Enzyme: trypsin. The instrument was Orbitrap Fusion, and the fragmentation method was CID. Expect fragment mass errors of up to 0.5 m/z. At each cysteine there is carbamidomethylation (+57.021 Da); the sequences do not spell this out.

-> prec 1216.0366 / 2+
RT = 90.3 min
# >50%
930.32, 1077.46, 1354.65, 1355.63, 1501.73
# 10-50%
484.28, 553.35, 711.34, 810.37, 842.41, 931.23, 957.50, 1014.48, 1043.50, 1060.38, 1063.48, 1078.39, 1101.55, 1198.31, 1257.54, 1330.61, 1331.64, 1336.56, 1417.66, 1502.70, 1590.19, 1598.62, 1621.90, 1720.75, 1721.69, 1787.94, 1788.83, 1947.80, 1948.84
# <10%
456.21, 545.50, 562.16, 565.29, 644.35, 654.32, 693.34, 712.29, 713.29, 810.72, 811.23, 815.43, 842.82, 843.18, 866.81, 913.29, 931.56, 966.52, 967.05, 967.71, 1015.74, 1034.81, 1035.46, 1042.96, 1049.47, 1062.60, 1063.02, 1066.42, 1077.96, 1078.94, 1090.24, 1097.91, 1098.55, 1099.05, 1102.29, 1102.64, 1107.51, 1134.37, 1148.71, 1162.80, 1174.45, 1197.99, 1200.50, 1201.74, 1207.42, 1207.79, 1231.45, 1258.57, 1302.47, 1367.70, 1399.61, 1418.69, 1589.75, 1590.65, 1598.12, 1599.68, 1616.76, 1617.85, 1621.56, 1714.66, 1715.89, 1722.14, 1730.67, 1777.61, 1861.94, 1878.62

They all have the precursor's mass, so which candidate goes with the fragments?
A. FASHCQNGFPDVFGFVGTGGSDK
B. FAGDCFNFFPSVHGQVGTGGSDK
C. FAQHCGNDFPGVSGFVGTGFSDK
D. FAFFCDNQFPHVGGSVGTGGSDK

Best fit: C

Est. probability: 0.99
Fragment matches: a4 (456.21); b4 (484.28); y5 (553.35); b5 (644.35); y6 (654.32); y7-H2O (693.34); y7 (711.34); y7+i (712.29); y8 (810.37); b7 (815.43); b8-NH3 (913.29); b8 (930.32); b8+i (931.23); y9 (957.50); y10 (1014.48); y20^2 (1042.96); a9 (1049.47); b9-NH3 (1060.38); b9 (1077.46); y11 (1101.55); b10 (1174.45); y12 (1200.50); b11 (1231.45); y13 (1257.54); y13+i (1258.57); b12 (1330.61); b12+i (1331.64); y14-H2O (1336.56); y14 (1354.65); y14+i (1355.63); b13-H2O (1399.61); b13 (1417.66); b13+i (1418.69); y15 (1501.73); y15+i (1502.70); y16 (1616.76); y16+i (1617.85); b15 (1621.56); b16 (1720.75); b16+i (1721.69); y18 (1787.94); y18+i (1788.83); y19 (1947.80); y19+i (1948.84)